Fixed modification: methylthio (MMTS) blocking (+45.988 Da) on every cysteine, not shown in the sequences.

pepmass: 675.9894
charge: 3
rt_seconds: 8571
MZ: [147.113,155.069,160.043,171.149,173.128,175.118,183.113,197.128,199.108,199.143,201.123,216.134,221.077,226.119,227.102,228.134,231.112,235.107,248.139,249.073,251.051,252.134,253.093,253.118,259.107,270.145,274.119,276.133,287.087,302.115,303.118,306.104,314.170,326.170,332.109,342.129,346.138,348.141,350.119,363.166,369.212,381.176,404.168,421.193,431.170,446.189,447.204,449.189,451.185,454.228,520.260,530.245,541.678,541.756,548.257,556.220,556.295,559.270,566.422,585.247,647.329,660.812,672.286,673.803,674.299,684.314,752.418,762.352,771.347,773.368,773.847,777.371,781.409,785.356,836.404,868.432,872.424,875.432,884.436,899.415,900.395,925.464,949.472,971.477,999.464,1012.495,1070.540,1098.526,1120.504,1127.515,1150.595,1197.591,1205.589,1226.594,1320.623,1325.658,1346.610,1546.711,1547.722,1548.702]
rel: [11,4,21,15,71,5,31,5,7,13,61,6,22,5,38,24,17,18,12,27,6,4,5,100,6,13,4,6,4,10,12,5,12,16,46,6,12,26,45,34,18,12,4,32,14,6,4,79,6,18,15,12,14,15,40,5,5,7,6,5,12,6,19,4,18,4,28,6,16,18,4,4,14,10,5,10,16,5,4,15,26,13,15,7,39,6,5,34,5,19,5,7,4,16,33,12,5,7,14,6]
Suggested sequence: VTCVVVDISKDDPEVQFS (99%)
Modifications: only the fixed ones; Explained intensity: 58%; Bond coverage: 12 of 17; Cleavage: one end was not made by the enzyme; Order not fixed by the main ion series: V1-T2, S9-D11, P13-E14, F17-S18
Peak labels:
171.149,int VV-CO
173.128,a2
183.113,b2-H2O
199.108,int PE-CO
199.143,int VV
201.123,b2
216.134,int SK
221.077,int CV-CO
227.102,int PE
228.134,int VQ
235.107,y2-H2O
248.139,int QF-CO
249.073,int CV
251.051,int TC
253.118,y2
276.133,int QF
314.170,int VVD
326.170,int PEV
332.109,b3-H2O
342.129,int DPE
348.141,int CVV
350.119,b3
363.166,y3-H2O
381.176,y3
421.193,a4
446.189,int SKDD
449.189,b4
454.228,int PEVQ
520.260,a5
530.245,b5-H2O
548.257,b5
647.329,b6
660.812,b12^2+
762.352,b7
875.432,b8
1205.589,b11
1320.623,b12
1546.711,b14

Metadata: In terms of species, the sample is from Homo sapiens. Recorded for this sample: strain: HEK293T; material: cells (anti-FLAG immunoprecipitate); time: 48 h after transfection; extract: glycine eluate, trypsin digest. The protease used was trypsin. Precursors were fragmented using HCD; instrument: Q Exactive.